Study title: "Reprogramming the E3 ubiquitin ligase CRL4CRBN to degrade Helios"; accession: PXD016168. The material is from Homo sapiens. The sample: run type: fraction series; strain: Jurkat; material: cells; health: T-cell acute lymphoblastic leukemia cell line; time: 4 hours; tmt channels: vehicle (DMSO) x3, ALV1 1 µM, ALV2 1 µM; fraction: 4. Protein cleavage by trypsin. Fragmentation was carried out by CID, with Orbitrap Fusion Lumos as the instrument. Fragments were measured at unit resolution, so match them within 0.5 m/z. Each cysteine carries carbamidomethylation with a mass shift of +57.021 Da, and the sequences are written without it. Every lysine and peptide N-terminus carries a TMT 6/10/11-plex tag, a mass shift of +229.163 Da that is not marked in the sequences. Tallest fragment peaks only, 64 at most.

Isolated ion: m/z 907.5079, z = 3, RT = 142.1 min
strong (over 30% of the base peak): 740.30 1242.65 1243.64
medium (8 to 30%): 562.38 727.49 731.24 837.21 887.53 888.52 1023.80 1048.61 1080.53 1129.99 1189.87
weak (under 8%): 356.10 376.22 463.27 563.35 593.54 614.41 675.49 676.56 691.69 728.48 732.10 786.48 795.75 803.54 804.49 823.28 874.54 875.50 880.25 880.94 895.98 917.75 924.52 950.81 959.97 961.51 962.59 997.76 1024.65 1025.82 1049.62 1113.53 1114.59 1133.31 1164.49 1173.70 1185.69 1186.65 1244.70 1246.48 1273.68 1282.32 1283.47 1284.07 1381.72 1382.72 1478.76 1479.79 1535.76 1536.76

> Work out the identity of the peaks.
y1 376.22
y2 463.27
y3 562.38
y4 675.49
y5 803.54
y6 874.54
y7 961.51
y8 1048.61
y9 1185.69
y9++ 593.54
y11 1381.72
y12 1478.76
y12++ 740.30
y19++ 1133.31
y20++ 1189.87
b4 614.41
b5 727.49
b6 887.53
b8 1113.53
b9 1242.65
b12 1535.76
b13++ 837.21
b17++ 1023.80
b19++ 1129.99
y5-NH3 786.48
y12-H2O++ or y12-NH3++ 731.24
b18++ or y18-H2O++ 1080.53
y3 M+1 563.35
y4 M+1 676.56
b5 M+1 728.48
y6 M+1 875.50
b6 M+1 888.52
y8 M+1 1049.62
b8 M+1 1114.59
y9 M+1 1186.65
b9 M+1 1243.64

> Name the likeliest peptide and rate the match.
LLSALCPEEPPVHSSAQIVSK (confident, 99%)

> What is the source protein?
Translation initiation factor eIF2B subunit gamma (EIF2B3, Q9NR50), residues 329 to 349.

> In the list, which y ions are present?
y1, y2, y3, y4, y5, y6, y7, y8, y9, y11, y12, y19 and y20.

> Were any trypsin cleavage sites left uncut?
No.

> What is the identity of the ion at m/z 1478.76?
The annotation at m/z 1478.76 is y12, which stands for the last 12 residues (PPVHSSAQIVSK), charge 1+.